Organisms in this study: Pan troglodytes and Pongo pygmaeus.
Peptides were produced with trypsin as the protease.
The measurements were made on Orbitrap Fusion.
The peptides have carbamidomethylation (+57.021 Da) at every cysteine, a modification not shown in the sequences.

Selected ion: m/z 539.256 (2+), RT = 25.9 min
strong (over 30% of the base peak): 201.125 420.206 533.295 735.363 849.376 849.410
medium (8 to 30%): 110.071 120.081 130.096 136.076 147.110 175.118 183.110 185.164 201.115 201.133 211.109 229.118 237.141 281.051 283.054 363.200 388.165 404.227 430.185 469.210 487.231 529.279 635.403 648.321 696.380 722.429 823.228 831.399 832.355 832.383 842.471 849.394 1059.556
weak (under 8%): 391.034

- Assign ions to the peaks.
  201.125 a2
735.363 y7
420.206 y4
533.295 y5
648.321 y6
229.118 b2
849.394 y8
147.110 y1
211.109 b2-H2O
430.185 b4
831.399 y8-H2O
832.355 y8-NH3

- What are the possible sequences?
  1) DLNSDIGTDK, 0.99

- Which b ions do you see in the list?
  b2 and b4.